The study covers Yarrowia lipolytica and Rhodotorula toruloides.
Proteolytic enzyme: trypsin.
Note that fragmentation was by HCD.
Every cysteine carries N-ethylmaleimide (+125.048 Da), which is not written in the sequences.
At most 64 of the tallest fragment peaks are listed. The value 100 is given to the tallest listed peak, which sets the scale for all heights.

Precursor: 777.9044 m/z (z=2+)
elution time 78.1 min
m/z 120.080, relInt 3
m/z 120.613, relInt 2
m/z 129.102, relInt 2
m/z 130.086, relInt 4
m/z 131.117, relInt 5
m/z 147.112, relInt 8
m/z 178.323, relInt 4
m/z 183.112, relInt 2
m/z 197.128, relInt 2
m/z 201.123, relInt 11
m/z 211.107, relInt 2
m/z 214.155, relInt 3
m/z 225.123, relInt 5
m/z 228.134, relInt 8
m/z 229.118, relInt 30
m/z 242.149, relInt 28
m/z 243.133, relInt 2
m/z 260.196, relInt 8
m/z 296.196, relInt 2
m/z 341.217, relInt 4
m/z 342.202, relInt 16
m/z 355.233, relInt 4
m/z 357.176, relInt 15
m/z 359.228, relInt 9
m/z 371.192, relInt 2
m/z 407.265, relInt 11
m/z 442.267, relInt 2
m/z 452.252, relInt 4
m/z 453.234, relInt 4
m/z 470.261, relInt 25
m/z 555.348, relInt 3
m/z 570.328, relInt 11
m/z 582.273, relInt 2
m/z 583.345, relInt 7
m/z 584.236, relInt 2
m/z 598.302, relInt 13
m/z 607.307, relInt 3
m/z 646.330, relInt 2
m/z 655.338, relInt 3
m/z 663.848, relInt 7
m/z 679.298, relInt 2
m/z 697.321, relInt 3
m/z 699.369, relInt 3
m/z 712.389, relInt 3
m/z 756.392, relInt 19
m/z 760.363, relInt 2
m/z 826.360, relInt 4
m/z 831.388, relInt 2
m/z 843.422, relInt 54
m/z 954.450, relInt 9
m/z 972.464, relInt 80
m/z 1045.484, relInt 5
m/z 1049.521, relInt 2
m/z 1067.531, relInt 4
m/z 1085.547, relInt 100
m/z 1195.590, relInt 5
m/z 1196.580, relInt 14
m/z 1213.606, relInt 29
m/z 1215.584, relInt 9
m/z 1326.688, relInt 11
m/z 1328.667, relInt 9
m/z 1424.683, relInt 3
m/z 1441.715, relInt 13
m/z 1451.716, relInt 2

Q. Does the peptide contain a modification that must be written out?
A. Nope.

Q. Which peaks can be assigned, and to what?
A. 147.112 y1 +K, 260.196 y2 +L, 407.265 y3 +F, 570.328 y4 +Y, 699.369 y5 +E, 756.392 y6 +G, 843.422 y7 +S, 972.464 y8 +E, 1085.547 y9 +L, 1213.606 y10 +Q, 607.307 y10++, 1326.688 y11 +L, 663.848 y11++, 1441.715 y12 +D, 229.118 b2 +ID, 342.202 b3 +L, 470.261 b4 +Q, 583.345 b5 +L, 712.389 b6 +E, 129.102 y1-H2O, 130.086 y1-NH3, 954.450 y8-H2O, 1067.531 y9-H2O, 1195.590 y10-H2O, 1196.580 y10-NH3, 598.302 y10-H2O++, 655.338 y11-NH3++, 1424.683 y12-NH3, 211.107 b2-H2O, 452.252 b4-H2O, 453.234 b4-NH3, 201.123 a2, 442.267 a4, 555.348 a5, 214.155 int. LQ-CO, 225.123 int. LE-H2O, 242.149 int. LQ, 243.133 int. LE, 355.233 int. LQL, 357.176 int. DLQ, 371.192 int. QLE, 120.080 F immonium

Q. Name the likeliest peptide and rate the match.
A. IDLQLESGEYFLK [secure, 99%]

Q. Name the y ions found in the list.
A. y1, y2, y3, y4, y5, y6, y7, y8, y9, y10, y11 and y12.

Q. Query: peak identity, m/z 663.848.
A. m/z 663.848 represents y11++, namely the last 11 residues (LQLESGEYFLK), charge 2+.